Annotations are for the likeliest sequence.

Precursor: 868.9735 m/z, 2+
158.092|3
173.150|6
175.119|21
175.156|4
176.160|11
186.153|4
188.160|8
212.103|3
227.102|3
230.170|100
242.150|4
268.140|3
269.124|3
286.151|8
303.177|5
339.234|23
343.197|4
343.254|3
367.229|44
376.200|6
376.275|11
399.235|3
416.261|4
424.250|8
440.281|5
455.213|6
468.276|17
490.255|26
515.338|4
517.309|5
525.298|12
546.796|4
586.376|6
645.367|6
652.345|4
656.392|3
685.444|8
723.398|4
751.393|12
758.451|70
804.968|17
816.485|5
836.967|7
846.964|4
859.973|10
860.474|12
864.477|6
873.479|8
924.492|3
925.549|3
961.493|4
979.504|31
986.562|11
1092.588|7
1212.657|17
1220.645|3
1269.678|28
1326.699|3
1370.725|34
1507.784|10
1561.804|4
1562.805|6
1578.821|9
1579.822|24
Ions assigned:
| m/z | ion |
|---|---|
| 175.119 | y1 |
| 303.177 | y2 |
| 416.261 | y3 |
| 517.309 | y4 |
| 645.367 | y5 |
| 758.451 | y6 |
| 873.479 | y7 |
| 986.562 | y8 |
| 1212.657 | y10 |
| 1269.678 | y11 |
| 1370.725 | y12 |
| 367.229 | b1 |
| 468.276 | b2 |
| 525.298 | b3 |
| 751.393 | b5 |
| 864.477 | b6 |
| 979.504 | b7 |
| 490.255 | b7^2 |
| 1092.588 | b8 |
| 546.796 | b8^2 |
| 1220.645 | b9 |
| 158.092 | y1-NH3 |
| 286.151 | y2-NH3 |
| 399.235 | y3-NH3 |
| 961.493 | b7-H2O |
| 652.345 | b10-H2O^2 |
| 339.234 | a1 |
| 440.281 | a2 |
| 723.398 | a5 |
| 859.973 | prec-H2O^2 |
| 227.102 | internal PE |
| 242.150 | internal IQ |
| 343.197 | internal IQT |
| 455.213 | internal PEID |
| 230.170 | tag ion |
| 860.474 | prec-H2O^2+i |
Likeliest peptide: (+229.16)-HTGPEIDIQTLQR
ID confidence: 0.90
PTMs: a TMT 6/10/11-plex tag on the N-terminus
Calculated mass: 1735.9420 Da
Error: -5.5 ppm
Matched intensity: 75%
Protein: Transient receptor potential cation channel protein painless (pain, Q9W0Y6)
Position in protein: 213-225
Neutral mass: 1735.932 Da
Order not fixed by the main ion series: P4-E5

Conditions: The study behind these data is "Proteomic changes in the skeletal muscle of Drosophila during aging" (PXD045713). Organism(s): Drosophila melanogaster. Sample conditions: run type: fraction series; strain: w1118; material: thorax (skeletal muscle), male; mixed conditions: age 1 week and 8 weeks; fraction: 9. Protein cleavage by trypsin. Spectra from Orbitrap Fusion, fragmentation method HCD.